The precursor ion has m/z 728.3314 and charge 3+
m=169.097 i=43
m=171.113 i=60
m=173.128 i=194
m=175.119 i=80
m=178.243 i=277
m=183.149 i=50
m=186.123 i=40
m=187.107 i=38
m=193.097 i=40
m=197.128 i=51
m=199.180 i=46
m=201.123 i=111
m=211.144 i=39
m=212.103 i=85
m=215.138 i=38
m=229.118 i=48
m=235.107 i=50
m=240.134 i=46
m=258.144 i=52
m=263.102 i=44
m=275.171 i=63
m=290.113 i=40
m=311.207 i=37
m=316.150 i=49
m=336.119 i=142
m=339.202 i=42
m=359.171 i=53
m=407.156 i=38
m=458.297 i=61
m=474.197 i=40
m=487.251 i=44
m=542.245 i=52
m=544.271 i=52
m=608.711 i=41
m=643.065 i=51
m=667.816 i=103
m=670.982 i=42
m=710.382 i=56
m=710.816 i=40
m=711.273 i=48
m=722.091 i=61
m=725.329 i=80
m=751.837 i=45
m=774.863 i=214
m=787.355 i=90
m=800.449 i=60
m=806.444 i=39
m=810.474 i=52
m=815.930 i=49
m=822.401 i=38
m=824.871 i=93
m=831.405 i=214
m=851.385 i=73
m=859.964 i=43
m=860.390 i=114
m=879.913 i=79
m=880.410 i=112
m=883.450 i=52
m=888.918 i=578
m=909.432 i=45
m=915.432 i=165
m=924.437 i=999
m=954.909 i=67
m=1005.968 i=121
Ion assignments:
mz,ion
275.171,y(2)
487.251,y(4)
544.271,y(5)
883.450,y(8)
725.329,y(13)^2
774.863,y(14)^2
831.405,y(15)^2
888.918,y(16)^2
924.437,y(17)^2
1005.968,y(18)^2
670.982,y(18)^3
336.119,b(3)
407.156,b(4)
258.144,y(2)-NH3
822.401,y(15)-H2O^2
879.913,y(16)-H2O^2
880.410,y(16)-NH3^2
915.432,y(17)-H2O^2
183.149,internal-PL-CO
201.123,internal-DI-CO
211.144,internal-PL
229.118,internal-DI
235.107,internal-YA
ID: DGYADIVDVLNSPLEGPDQK plus a calcium ion in place of two protons (+37.947 Da), site not determined, 90%

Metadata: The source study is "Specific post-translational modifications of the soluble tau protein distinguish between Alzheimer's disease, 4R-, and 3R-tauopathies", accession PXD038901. Taxon: Homo sapiens. Experimental condition: material: post mortem brain cortex. The protease here was trypsin. The peptide ions were fragmented by HCD; the mass spectrometer was Orbitrap Fusion Lumos.